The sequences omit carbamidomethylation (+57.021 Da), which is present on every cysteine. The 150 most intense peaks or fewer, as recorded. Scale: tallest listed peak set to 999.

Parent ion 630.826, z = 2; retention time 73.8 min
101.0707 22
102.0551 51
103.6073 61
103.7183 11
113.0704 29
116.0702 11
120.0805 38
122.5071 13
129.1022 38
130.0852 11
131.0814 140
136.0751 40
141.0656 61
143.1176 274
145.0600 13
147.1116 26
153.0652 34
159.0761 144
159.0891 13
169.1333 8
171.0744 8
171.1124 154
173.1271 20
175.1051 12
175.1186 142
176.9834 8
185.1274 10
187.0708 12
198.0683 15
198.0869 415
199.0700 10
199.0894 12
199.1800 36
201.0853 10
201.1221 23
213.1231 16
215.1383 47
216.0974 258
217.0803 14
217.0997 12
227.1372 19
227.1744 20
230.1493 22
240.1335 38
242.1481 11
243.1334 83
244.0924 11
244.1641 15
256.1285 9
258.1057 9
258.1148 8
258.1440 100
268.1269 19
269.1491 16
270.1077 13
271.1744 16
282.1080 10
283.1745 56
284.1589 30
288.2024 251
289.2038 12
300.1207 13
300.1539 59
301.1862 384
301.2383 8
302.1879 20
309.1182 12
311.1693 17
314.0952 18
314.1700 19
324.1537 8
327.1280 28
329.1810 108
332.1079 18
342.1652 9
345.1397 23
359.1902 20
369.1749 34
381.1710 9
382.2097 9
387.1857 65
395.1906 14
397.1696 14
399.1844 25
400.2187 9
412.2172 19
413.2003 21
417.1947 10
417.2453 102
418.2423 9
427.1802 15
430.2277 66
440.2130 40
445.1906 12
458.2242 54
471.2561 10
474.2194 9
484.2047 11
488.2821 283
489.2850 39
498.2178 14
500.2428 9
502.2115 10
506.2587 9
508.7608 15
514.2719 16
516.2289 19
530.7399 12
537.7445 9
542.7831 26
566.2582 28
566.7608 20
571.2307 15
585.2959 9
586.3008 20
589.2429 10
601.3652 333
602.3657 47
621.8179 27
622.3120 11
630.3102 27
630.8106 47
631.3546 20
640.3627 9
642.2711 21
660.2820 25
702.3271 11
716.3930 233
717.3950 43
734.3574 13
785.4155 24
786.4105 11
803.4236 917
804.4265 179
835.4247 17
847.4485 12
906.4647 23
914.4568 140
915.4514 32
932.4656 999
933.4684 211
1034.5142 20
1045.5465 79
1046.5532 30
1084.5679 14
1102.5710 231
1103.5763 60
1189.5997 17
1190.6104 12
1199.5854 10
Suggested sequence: ASGLESDIAELR
Assignment confidence: high, 99%
Monoisotopic mass: 1259.6357 Da
Share of listed intensity explained: 83%
Bonds covered: 11 of 11
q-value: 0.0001
Protein match: C2 domain-containing protein (AXG93_879s1070, A0A176WS12)
Location: 520-531
Taxon: Marchantia polymorpha
Precursor neutral mass: 1259.637 Da
Fragment ions: 102.0551 -> imm. E, 131.0814 -> a2, 141.0656 -> b2-H2O, 143.1176 -> int(GL-CO), 145.0600 -> int(SG), 159.0761 -> b2, 171.1124 -> int(GL), 175.1186 -> y1, 185.1274 -> int(IA), 198.0869 -> b3-H2O, 199.0700 -> int(ES-H2O), 199.0894 -> b3-H2O+i, 201.0853 -> int(AE), 215.1383 -> int(LE-CO), 216.0974 -> b3, 217.0803 -> int(ES), 217.0997 -> b3+i, 240.1335 -> int(SGL-H2O), 243.1334 -> int(LE), 258.1440 -> int(SGL), 271.1744 -> y2-NH3, 288.2024 -> y2, 289.2038 -> y2+i, 300.1539 -> int(GLE), 301.1862 -> a4, 302.1879 -> a4+i, 311.1693 -> b4-H2O, 314.0952 -> int(ESD-H2O), 314.1700 -> int(IAE), 329.1810 -> b4, 332.1079 -> int(ESD), 387.1857 -> int(SGLE), 400.2187 -> y3-NH3, 417.2453 -> y3, 430.2277 -> a5, 440.2130 -> b5-H2O, 445.1906 -> int(LESD), 458.2242 -> b5, 471.2561 -> y4-NH3, 488.2821 -> y4, 489.2850 -> y4+i, 514.2719 -> y9-H2O(2+), 542.7831 -> y10-H2O(2+), 586.3008 -> y11-H2O(2+), 601.3652 -> y5, 602.3657 -> y5+i, 621.8179 -> precursor-H2O(2+), 622.3120 -> precursor-NH3(2+), 642.2711 -> b7-H2O, 660.2820 -> b7, 716.3930 -> y6, 717.3950 -> y6+i, 785.4155 -> y7-H2O, 803.4236 -> y7, 804.4265 -> y7+i, 914.4568 -> y8-H2O, 932.4656 -> y8, 933.4684 -> y8+i, 1045.5465 -> y9, 1046.5532 -> y9+i, 1084.5679 -> y10-H2O, 1102.5710 -> y10, 1103.5763 -> y10+i, 1189.5997 -> y11, 1190.6104 -> y11+i

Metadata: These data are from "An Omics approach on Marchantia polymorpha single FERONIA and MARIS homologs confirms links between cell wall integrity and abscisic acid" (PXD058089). The analysed material came from Marchantia polymorpha. Conditions of this sample: run type: fraction series; material: thallus with rhizoids; pooled conditions: Tak-1, Tak-2, Mpfer-1, Mpmri-1; extract: strong cation exchange fractionation; fraction: SCX fraction 5. enzyme=trypsin. MS2 spectra: HCD, acquired on Q Exactive Plus.